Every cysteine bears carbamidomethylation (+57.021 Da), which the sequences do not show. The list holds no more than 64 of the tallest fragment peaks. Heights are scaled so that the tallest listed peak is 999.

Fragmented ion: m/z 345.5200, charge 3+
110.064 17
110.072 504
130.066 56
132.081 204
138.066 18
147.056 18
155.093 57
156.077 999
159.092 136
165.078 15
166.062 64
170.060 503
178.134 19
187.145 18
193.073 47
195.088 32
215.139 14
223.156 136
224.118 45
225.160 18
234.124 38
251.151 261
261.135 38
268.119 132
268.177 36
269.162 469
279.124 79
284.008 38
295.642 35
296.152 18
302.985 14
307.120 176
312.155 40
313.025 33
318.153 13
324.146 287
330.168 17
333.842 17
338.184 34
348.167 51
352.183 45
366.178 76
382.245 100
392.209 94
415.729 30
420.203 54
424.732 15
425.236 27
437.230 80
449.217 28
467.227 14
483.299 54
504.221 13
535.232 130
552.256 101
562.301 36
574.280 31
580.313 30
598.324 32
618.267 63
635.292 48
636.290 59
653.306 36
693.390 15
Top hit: WHIDTILH (confidence 99%)
Modified residues: none
Calculated mass: 1033.5345 Da
Precursor error: +3.5 ppm
Matched intensity: 58%
Bond coverage: 7 of 7
Species: Homo sapiens
Measured neutral mass: 1033.538 Da
Residues the ladder does not order: none
Assignments:
| m/z | ion |
|---|---|
| 110.072 | immonium H |
| 138.066 | y1-H2O |
| 156.077 | y1 |
| 159.092 | immonium W |
| 187.145 | int. TI-CO |
| 215.139 | int. TI |
| 251.151 | y2-H2O |
| 269.162 | y2 |
| 296.152 | a2 |
| 312.155 | int. IDT-H2O |
| 318.153 | b5-H2O++ |
| 324.146 | b2 |
| 330.168 | int. IDT |
| 366.178 | int. HID |
| 382.245 | y3 |
| 415.729 | y7-H2O++ |
| 424.732 | y7++ |
| 437.230 | b3 |
| 467.227 | int. HIDT |
| 483.299 | y4 |
| 552.256 | b4 |
| 580.313 | y5-H2O |
| 598.324 | y5 |
| 635.292 | b5-H2O |
| 653.306 | b5 |
| 693.390 | y6-H2O |

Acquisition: The biological material was derived from Homo sapiens. Peptides were fragmented with HCD.